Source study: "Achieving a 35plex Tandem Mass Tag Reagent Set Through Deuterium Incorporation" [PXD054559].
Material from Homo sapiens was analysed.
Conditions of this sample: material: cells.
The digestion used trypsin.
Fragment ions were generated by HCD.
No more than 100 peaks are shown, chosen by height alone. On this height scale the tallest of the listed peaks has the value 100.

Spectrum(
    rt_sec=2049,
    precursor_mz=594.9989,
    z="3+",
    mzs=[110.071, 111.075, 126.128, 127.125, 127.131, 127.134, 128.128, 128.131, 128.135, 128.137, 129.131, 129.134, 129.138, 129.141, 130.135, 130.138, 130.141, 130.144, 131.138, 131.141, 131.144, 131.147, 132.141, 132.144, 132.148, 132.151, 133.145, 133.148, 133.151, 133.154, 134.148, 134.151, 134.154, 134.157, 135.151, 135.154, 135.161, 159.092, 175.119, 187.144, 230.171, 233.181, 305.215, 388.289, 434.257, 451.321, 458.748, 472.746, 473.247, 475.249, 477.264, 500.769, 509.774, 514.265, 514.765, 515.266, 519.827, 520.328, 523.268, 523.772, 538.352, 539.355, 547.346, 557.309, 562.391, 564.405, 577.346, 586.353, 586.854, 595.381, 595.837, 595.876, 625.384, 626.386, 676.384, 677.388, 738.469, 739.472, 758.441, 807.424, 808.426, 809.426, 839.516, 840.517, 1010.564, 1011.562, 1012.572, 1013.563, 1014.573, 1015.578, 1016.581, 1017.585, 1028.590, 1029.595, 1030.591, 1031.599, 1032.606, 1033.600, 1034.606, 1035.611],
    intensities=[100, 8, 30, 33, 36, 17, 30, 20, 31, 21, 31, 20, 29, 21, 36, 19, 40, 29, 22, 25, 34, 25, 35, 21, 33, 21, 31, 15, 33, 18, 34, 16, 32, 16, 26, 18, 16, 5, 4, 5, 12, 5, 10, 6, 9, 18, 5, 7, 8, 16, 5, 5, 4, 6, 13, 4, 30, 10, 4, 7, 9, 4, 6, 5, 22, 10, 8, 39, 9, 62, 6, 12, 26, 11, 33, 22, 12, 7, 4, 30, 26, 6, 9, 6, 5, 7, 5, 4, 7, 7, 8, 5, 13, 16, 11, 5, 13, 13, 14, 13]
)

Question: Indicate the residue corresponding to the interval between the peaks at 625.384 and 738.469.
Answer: gap=113.085; residue=leucine or isoleucine (L/I); residue mass=113.084

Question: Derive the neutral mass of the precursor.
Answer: That works out to 1781.975 Da: (m/z − 1.00728) × 3.

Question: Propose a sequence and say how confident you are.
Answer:
- (+304.21)-ELEMHTISSK(+304.21): 90%

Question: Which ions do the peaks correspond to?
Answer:
imm H	110.071
reporter ion	130.141
reporter ion	127.131
reporter ion	130.135
reporter ion	132.141
reporter ion	131.144
reporter ion	134.148
reporter ion	127.125
reporter ion	132.148
reporter ion	133.151
b3	676.384
reporter ion	134.154
reporter ion	128.135
reporter ion	129.131
reporter ion	133.145
reporter ion	128.128
reporter ion	126.128
b4	807.424
reporter ion	129.138
reporter ion	130.144
reporter ion	135.151
b4 iso1	808.426
y3	625.384
reporter ion	131.141
reporter ion	131.147
reporter ion	131.138
b3 iso1	677.388
reporter ion	129.141
reporter ion	128.137
reporter ion	132.144
reporter ion	132.151
reporter ion	128.131
reporter ion	129.134
reporter ion	130.138
y1	451.321
reporter ion	135.154
reporter ion	133.154
reporter ion	127.134
reporter ion	134.151
reporter ion	134.157
reporter ion	135.161
reporter ion	133.148
y4	738.469
y3 iso1	626.386
whole tag	305.215
y5	839.516
b1	434.257
y2	538.352
imm H iso1	111.075
b5(2+) iso1	473.247
b5(2+)	472.746
y4 iso1	739.472
b4 iso2	809.426
b6-H2O(2+)	514.265
y5 iso1	840.517
b2	547.346
b6(2+)	523.268
y2 iso1	539.355

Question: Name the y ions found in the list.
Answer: y1, y2, y3, y4 and y5.

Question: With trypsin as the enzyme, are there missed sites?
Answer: Count: 0.